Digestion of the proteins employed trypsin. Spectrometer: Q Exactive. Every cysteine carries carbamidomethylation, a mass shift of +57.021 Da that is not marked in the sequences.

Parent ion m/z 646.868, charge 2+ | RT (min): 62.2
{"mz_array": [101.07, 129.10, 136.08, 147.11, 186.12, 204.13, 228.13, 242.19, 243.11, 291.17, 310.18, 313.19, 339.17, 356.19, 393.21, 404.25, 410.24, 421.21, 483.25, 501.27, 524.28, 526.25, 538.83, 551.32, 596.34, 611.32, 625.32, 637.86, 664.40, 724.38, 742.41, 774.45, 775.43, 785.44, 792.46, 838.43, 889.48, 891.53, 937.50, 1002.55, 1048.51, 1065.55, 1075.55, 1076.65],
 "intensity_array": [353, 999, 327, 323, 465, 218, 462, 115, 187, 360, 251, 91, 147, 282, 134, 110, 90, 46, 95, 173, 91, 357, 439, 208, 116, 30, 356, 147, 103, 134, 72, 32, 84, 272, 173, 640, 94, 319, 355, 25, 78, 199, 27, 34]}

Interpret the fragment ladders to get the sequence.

Neutral mass 1291.721 Da (precursor m/z 646.868, 2+).

y-ion series, C-terminus onward, starting at 19.018 (water plus a proton):
y1 147.11: +128.09 = K
y2 204.13: +57.02 = G
y3 291.17: +87.04 = S
y4 404.25: +113.08 = L/I
y5 551.32: +147.07 = F
y6 664.40: +113.08 = L/I
y7 792.46: +128.06 = Q
y8 891.53: +99.07 = V
y10 1076.65: +185.12 = a gap, perhaps G + K
Final y -> MH+: 216.08 = a gap, perhaps D + T, or E + S

The b ions, taken from the N-terminus, build up from a proton (1.007):
b(n) 501.27: +500.26 = residues left unassigned
b(n) 742.41: +241.14 = a gap, perhaps L/I + Q
b(n) 889.48: +147.07 = F
b(n) 1002.55: +113.07 = L/I
Final b -> MH+ less water: 272.17 = residues left unassigned

Combined: [gap 216.08][gap 185.12]VQLFLSGK. These steps give only the mass of each gap. Read L as L or I.

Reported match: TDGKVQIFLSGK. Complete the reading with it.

216.08 = TD (calculated 216.075)
185.12 = GK (calculated 185.116)
Its calculated mass is 1291.714 Da, and the precursor gives 1291.721.

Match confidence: 99%
What each peak is: 147.11 y1; 204.13 y2; 291.17 y3; 404.25 y4; 551.32 y5; 664.40 y6; 792.46 y7; 891.53 y8; 1076.65 y10; 538.83 y10(2+); 596.34 y11(2+); 501.27 b5; 742.41 b7; 889.48 b8; 1002.55 b9; 129.10 y1-H2O; 186.12 y2-H2O; 774.45 y7-H2O; 775.43 y7-NH3; 483.25 b5-H2O; 611.32 b6-H2O; 637.86 p-H2O(2+); 101.07 Imm-Q
Looks chimeric with: LNQVNVVSEYK, 2+, precursor 646.84. Ions: 228.13 b2; 310.18 y2; 356.19 b3; 526.25 y4; 625.32 y5; 724.38 y6; 838.43 y7; 937.50 y8; 1065.55 y9